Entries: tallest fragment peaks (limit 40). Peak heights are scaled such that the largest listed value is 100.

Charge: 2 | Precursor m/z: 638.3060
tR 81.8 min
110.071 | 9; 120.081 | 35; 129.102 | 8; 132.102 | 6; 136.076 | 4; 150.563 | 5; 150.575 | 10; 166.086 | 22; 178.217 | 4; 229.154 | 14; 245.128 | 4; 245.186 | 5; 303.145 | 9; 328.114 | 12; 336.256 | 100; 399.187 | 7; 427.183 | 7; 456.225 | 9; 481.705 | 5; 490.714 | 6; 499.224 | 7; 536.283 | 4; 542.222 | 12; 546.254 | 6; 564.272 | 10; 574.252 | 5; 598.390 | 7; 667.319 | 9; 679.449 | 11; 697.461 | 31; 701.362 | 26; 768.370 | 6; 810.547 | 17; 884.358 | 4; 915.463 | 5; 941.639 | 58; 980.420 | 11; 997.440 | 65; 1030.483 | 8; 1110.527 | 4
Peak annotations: 997.440 -> b9 | 120.081 -> Imm-F | 166.086 -> y1 | 542.222 -> internal PNTND | 980.420 -> b9-NH3 | 456.225 -> b4 | 667.319 -> b6 | 768.370 -> b7 | 1110.527 -> b10
Interpretation: IPMNPNTNDLF (99%)
Mods: none; Chemical formula: C56H86N14O18S; Monoisotopic mass: 1274.5965 Da; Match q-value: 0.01; Protein match: Plastin-2 (LCP1, P13796); Neutral mass: 1274.597 Da

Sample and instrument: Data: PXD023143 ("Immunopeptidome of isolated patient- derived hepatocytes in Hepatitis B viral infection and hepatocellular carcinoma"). The sample was prepared from Homo sapiens. Recorded for this sample: extract: HLA-I bound peptides (immunoprecipitation). Undigested sample; no protease applied. Spectra were recorded on Orbitrap Fusion Lumos using HCD fragmentation.